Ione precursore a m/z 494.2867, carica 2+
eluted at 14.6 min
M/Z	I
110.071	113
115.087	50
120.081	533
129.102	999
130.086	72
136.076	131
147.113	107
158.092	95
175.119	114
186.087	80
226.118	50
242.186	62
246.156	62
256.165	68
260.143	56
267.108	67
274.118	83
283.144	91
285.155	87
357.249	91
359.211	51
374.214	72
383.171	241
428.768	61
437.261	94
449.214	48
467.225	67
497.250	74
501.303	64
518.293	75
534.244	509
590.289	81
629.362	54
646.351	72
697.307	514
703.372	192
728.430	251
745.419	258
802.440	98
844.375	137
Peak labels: {"y1": 147.113, "y3": 357.249, "y5": 501.303, "y6": 629.362, "y7": 728.430, "y8^2": 428.768, "b2": 260.143, "b3": 359.211, "y1-H2O": 129.102, "y1-NH3": 130.086, "y2-H2O": 242.186}
Candidate: MKVQGSPLK (fairly high, 90%)
Calculated monoisotopic mass: 986.5583 Da
Error: +0.6 ppm
Matched intensity: 31%
Cleavages seen: 6 of 8
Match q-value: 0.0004
Protein's organism: Homo sapiens
Order taken from the database: G5-S6, P7-L8

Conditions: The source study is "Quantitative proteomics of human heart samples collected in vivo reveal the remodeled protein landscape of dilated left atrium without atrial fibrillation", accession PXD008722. The sample originates from Homo sapiens. Sample conditions: material: right atrium biopsy; clinical group: mitral valve regurgitation; fraction: 11. Cleaved with trypsin. Acquired on Q Exactive with HCD.